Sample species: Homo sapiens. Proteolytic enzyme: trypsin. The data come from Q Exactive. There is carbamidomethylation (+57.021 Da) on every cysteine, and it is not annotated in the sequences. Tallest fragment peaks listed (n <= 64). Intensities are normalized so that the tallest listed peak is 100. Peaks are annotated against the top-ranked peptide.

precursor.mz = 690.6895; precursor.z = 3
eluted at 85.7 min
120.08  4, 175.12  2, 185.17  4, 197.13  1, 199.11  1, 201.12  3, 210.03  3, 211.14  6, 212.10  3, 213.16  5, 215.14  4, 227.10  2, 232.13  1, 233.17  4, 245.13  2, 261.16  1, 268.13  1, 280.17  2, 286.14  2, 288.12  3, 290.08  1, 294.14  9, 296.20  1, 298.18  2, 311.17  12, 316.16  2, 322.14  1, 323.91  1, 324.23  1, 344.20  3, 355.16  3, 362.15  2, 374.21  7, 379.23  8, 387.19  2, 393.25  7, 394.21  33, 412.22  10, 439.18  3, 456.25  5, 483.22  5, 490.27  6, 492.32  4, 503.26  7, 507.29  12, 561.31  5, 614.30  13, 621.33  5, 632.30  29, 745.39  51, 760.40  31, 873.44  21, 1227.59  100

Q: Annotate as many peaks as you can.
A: y1 +R (175.12), y3 +AQ (374.21), y4 +E (503.26), y5 +E (632.30), y6 +L (745.39), y7 +Q (873.44), y10 +PEQ (1227.59), y10²⁺ (614.30), b2 +VL (213.16), b3 +M (344.20), a2 (185.17), VP internal (197.13), PE-CO internal (199.11), LT internal (215.14), PE internal (227.10), LM internal (245.13), TGE internal (288.12), PEQ internal (355.16), TGEV internal (387.19), PEQQ internal (483.22)

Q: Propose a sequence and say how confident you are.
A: VLMLTGEVPEQQLEEAQR
Estimated confidence: 99%
Next best: none found

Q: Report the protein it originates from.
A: Collagen alpha-3(VI) chain (COL6A3, P12111), residues 2740 to 2757.

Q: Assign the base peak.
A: m/z 1227.59 = y10; the last 10 residues (PEQQLEEAQR), charge 1+.

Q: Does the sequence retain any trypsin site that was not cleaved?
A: Count: 0.

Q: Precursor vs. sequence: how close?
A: The error is +0.2 ppm relative to the theoretical m/z of 690.6894.